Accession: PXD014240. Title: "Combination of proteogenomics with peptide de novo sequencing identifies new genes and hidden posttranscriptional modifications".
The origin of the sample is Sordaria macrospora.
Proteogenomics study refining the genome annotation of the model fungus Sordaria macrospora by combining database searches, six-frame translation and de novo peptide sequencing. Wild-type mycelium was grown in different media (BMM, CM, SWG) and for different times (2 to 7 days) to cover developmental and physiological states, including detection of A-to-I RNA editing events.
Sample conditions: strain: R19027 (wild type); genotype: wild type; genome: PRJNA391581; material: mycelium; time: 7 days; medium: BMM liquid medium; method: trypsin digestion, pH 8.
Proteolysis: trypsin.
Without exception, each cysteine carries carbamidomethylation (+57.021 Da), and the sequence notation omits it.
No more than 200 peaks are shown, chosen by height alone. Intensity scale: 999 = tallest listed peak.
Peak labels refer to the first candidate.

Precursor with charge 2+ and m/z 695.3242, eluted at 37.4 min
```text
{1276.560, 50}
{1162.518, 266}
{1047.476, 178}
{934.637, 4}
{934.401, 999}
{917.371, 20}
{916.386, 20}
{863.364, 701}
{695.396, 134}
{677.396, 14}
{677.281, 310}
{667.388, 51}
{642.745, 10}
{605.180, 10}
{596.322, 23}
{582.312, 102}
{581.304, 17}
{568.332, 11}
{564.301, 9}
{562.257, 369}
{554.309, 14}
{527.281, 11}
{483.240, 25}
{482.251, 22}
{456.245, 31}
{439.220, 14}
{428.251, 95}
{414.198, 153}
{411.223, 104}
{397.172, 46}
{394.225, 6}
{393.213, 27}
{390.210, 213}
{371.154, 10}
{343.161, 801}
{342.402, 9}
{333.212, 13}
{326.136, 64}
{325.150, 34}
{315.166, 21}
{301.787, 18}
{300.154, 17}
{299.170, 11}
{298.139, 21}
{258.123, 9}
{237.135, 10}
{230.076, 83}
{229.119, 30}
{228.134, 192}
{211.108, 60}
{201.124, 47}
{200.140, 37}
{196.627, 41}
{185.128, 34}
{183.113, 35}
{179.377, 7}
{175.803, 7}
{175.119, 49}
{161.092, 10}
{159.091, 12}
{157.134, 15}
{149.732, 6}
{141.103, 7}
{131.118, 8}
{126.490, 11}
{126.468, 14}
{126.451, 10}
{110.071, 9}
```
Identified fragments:
- 175.119: y1 +R
- 390.210: y3 +SQ
- 562.257: y5 +GD
- 677.281: y6 +D
- 863.364: y7 +W
- 934.401: y8 +A
- 1047.476: y9 +I
- 1162.518: y10 +D
- 1276.560: y11 +N
- 228.134: b2 +IN
- 343.161: b3 +D
- 456.245: b4 +I
- 527.281: b5 +A
- 916.386: y8-H2O
- 917.371: y8-NH3
- 211.108: b2-NH3
- 325.150: b3-H2O
- 326.136: b3-NH3
- 439.220: b4-NH3
- 200.140: a2
- 315.166: a3
- 428.251: a4
- 157.134: internal-IA-CO
- 185.128: internal-IA
- 201.124: internal-DI-CO
- 229.119: internal-DI
- 230.076: internal-ND
- 258.123: internal-AW
- 300.154: internal-DIA
- 414.198: internal-NDIA
- 159.091: imm(W)
Plausible peptides: {"INDIAWDGDSQR": "almost certain, 99%"}
Modifications: none
Formula: C58H88N18O22
Calculated monoisotopic mass: 1388.6321 Da
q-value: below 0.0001
Source protein: Anaphase-promoting complex subunit 4-like WD40 domain-containing protein (SMACR_06119, A0A8S8ZWC2)
Location: 104-115
Species: Sordaria macrospora
Neutral mass: 1388.634 Da